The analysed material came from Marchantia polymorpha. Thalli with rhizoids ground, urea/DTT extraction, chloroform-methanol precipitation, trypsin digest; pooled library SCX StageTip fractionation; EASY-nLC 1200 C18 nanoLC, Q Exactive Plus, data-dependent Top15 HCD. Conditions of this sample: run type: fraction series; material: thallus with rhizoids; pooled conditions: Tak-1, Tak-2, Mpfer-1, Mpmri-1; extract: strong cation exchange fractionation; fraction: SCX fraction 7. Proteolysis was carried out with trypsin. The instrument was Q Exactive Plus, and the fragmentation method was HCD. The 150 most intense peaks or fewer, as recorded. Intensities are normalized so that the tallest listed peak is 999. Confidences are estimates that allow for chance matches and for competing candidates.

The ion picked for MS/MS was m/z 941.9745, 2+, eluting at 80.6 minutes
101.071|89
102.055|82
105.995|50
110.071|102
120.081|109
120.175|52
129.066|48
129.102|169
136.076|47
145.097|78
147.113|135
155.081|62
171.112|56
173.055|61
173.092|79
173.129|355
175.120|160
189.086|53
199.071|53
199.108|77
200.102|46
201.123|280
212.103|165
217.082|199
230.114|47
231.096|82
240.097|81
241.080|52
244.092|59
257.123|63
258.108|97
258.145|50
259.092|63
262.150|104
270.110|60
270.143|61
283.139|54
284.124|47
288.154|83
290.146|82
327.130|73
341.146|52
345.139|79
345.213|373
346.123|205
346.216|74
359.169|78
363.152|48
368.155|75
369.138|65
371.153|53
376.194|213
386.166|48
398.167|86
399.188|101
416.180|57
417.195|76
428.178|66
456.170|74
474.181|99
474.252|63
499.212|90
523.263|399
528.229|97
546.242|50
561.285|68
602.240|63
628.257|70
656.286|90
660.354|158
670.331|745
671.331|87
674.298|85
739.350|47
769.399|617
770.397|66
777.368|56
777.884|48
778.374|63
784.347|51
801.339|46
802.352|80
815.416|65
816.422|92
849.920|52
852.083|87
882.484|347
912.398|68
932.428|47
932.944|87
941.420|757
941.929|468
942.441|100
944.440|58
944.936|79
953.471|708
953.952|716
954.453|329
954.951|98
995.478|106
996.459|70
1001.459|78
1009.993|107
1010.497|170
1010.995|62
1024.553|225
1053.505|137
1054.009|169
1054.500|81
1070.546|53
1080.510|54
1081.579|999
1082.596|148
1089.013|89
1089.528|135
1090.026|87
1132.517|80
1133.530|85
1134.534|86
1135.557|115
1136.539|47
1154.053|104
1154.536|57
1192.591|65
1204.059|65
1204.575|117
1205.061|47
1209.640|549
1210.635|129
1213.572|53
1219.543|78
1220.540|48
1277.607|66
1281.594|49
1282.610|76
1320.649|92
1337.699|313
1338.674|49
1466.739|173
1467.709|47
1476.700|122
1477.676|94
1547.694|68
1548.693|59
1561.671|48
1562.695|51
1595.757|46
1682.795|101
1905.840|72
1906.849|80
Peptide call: TVSEEQQGAAIVFFNSR
Match confidence: 90%
Modified residues: none | Calculated monoisotopic mass: 1881.9221 Da | From protein: Uncharacterized protein (AXG93_537s1040, A0A176WE81) | Location: 307-323 | Order taken from the database: T1-V2
Ion assignments: 101.071: Q immonium; 102.055: E immonium; 120.081: F immonium; 129.066: int GA; 173.129: a2; 175.120: y1; 189.086: int SE-CO; 199.071: int SE-H2O; 200.102: int GAA; 201.123: b2; 217.082: int SE; 230.114: int EQ-CO; 231.096: int EE-CO; 240.097: int EQ-H2O; 241.080: int EE-H2O; 257.123: int QQ; 258.108: int EQ; 259.092: int EE; 262.150: y2; 270.143: b3-H2O; 288.154: b3; 346.123: int SEE; 359.169: y3-NH3; 368.155: int EQQ-H2O; 376.194: y3; 386.166: int EQQ; 399.188: b4-H2O; 417.195: b4; 474.181: int SEEQ; 523.263: y4; 528.229: b5-H2O; 546.242: b5; 656.286: b6-H2O; 660.354: y12-H2O++; 670.331: y5; 671.331: y5 13C; 674.298: b6; 769.399: y6; 770.397: y6 13C; 784.347: b7-H2O; 802.352: b7; 882.484: y7; 912.398: b9-H2O; 1001.459: b10; 1024.553: y9; 1081.579: y10; 1209.640: y11; 1210.635: y11 13C; 1320.649: y12-NH3; 1337.699: y12; 1466.739: y13; 1595.757: y14; 1682.795: y15